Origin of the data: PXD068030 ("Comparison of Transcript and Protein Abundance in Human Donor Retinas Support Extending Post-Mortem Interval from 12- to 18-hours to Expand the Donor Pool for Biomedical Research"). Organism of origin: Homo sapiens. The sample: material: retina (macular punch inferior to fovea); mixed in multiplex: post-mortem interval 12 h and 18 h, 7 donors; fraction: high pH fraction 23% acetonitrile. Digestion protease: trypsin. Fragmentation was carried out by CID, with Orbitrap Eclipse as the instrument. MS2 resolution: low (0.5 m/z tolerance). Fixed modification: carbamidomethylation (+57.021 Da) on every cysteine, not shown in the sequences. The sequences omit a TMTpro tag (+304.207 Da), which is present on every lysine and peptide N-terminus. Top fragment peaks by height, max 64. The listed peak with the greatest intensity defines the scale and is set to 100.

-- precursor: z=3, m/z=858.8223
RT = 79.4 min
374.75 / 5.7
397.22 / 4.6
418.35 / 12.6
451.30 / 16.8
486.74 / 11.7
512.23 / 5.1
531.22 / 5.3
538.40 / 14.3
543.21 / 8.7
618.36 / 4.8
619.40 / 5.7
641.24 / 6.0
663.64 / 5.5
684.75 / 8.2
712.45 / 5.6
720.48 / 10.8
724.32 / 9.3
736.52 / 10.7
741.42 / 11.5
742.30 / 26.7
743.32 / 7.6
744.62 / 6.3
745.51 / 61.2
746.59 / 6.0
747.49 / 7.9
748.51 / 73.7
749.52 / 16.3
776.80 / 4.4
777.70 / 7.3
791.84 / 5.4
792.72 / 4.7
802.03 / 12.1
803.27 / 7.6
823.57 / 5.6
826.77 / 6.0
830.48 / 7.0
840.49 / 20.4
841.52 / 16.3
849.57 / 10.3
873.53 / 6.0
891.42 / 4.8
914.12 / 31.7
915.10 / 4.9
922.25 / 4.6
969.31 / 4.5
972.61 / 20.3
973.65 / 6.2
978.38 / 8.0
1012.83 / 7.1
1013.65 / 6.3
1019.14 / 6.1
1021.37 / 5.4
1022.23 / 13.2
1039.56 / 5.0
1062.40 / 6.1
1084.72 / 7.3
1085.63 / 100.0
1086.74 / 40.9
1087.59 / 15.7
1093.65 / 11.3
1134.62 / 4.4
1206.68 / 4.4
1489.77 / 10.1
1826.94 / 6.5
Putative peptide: LPETQVLPGEIDETPLSK
Probability: 99%
Modifications: only the fixed ones | Chemical formula: C103[13C]14H194N22[15N]4O37 | Monoisotopic mass: 2573.4449 Da | Share of listed intensity explained: 62% | Protein's organism: Homo sapiens | Observed mass: 2573.445 Da
Ion assignments: y4++ = 374.75 | b1 = 418.35 | y1 = 451.30 | b6++ = 486.74 | y2 = 538.40 | b10++ = 684.75 | y11-H2O++ = 736.52 | b11++ = 741.42 | b4 or y11++ = 745.51 | y4 = 748.51 | y4 M+1 = 749.52 | y12++ = 802.03 | y5 = 849.57 | b5 = 873.53 | b14++ = 914.12 | b6 = 972.61 | b6 M+1 = 973.65 | b16++ = 1019.14 | b7 = 1085.63 | b7 M+1 = 1086.74 | y7 = 1093.65 | y8 = 1206.68 | y11 = 1489.77 | b14 = 1826.94